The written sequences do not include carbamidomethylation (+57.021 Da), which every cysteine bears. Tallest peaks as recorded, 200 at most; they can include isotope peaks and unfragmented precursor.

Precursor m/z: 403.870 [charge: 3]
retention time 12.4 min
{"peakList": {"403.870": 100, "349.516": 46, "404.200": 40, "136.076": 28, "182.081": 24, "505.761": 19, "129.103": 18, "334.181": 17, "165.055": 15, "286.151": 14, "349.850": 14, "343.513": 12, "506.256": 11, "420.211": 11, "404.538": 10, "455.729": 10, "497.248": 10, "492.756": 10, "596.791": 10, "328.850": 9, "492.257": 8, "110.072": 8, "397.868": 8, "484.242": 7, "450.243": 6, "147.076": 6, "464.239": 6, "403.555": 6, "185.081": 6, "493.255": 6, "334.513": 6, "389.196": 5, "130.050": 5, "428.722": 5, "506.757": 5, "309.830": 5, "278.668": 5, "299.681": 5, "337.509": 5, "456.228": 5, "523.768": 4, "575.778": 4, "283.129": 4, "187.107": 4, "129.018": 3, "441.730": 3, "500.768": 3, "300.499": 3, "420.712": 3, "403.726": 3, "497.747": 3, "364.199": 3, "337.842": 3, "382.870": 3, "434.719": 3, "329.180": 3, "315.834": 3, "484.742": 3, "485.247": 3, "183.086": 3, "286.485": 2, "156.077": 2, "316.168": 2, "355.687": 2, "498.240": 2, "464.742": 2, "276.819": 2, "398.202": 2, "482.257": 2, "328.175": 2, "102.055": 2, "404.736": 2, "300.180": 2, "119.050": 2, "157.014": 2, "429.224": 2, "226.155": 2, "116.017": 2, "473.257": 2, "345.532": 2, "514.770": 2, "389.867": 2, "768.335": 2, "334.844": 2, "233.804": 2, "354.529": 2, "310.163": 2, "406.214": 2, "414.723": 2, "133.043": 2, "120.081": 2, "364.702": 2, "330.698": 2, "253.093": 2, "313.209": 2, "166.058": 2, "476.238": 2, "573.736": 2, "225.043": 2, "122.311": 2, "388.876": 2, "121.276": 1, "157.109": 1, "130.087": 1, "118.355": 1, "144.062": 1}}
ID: RREREEATY - very high
PTMs: none; Chemical formula: C49H80N18O18; Source protein: Kinesin-like protein KIF1A (KIF1A, Q12756); Location: 650-658; Species: Homo sapiens; Neutral mass: 1208.588 Da
Matched peaks:
- y1+, 182.081
- y2+, 283.129
- b2+, 313.209
- b2++, 157.109
- b4++, 299.681
- b5++, 364.199
- b6++, 428.722
- b7++, 464.239
- b8++, 514.770
- b5-NH3++, 355.687
- b6-NH3++, 420.211
- b7-NH3++, 455.729
- b8-H2O++, 505.761
- b8-NH3++, 506.256
- parent-H2O+++, 397.868
- parent+++, 403.870
- E immonium, 102.055
- Y immonium, 136.076
- y1+ 13C, 183.086
- b4++ 13C, 300.180
- b5++ 13C, 364.702
- parent-H2O+++ 13C, 398.202
- b6-NH3++ 13C, 420.712
- b6++ 13C, 429.224
- b7-NH3++ 13C, 456.228
- b7++ 13C, 464.742
- b8-NH3++ 13C, 506.757

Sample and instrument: Sample: Homo sapiens. Experimental condition: material: prefrontal cortex, sarkosyl-insoluble filament extract; clinical group: FTLD-TDP type C; extract: sarkosyl-insoluble, chymotrypsin digest; fraction: 5. Digested with chymotrypsin. The peptide ions were fragmented by HCD; the mass spectrometer was Q Exactive Plus.